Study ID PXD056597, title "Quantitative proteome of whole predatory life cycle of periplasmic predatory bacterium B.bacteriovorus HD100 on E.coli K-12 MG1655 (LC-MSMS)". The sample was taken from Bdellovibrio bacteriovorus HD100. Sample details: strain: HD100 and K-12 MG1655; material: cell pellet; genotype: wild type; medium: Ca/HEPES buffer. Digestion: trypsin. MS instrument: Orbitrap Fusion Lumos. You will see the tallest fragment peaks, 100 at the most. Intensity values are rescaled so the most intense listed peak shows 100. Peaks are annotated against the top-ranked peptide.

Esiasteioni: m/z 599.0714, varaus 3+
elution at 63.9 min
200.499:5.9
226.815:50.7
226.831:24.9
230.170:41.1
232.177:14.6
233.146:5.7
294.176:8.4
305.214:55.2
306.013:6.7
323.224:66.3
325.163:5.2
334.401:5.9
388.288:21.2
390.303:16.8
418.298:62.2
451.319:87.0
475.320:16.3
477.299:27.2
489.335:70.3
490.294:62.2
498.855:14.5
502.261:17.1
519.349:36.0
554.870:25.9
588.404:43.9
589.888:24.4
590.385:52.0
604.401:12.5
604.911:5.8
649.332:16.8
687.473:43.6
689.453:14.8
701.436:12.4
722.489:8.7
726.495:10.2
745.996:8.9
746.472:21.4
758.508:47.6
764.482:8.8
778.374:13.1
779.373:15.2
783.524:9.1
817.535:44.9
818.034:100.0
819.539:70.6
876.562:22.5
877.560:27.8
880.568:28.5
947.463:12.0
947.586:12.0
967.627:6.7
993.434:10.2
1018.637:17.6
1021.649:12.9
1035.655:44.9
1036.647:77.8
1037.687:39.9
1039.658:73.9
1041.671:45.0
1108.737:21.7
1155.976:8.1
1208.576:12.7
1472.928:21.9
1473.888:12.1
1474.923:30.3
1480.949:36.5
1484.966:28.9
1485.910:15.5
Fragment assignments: y1 (451.319), y4 (1037.687), y4++ (519.349), y5 (1108.737), y5++ (554.870), y6++ (604.401), y8++ (689.453), b1 (418.298), b2 (475.320), b3 (588.404), b4 (687.473), b5 (758.508), a1 (390.303), cleaved tag (305.214)
Suggested sequence: (tmtpro)-LGLVAPGK(tmtpro)K(tmtpro)
Assignment confidence: 0.99
PTMs: a TMTpro tag on the N-terminus, a TMTpro tag on K8 and a TMTpro tag on K9
Elemental formula: C65[13C]21H150N14[15N]6O19
Calculated monoisotopic mass: 1794.1913 Da
Precursor mass error: +0.6 ppm
Explained intensity: 27%
Backbone bonds with an ion: 6 of 8
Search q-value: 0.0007
Species: Bdellovibrio bacteriovorus
Order not fixed by the main ion series: P6-K8